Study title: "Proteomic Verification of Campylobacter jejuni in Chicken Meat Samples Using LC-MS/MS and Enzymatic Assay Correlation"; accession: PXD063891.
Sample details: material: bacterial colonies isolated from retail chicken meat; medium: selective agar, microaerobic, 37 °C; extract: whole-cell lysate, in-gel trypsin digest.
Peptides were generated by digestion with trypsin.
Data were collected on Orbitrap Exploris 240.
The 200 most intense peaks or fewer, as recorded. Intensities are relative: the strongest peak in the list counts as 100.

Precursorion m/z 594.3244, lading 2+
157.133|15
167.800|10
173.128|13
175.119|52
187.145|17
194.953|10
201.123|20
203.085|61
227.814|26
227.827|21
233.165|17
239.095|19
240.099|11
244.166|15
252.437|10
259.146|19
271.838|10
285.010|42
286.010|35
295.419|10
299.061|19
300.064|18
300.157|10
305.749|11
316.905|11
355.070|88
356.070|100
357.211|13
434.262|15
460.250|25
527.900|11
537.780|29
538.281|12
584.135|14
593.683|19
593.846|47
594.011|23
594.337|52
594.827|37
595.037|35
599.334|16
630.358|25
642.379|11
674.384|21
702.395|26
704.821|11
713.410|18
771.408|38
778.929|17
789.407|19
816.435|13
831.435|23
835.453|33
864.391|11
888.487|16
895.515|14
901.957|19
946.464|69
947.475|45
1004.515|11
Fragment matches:
mz,ion
175.119,y1
357.211,b3
537.780,y8^2+
538.281,y8^2+ M+1
599.334,b5
702.395,y5
831.435,y6
946.464,y7
947.475,y7 M+1
Candidate: LKDELEWVR (0.99)
PTMs: none | Elemental formula: C54H86N14O16 | Theoretical neutral mass: 1186.6346 Da | Explained intensity: 19% | Backbone bonds with an ion: 6 of 8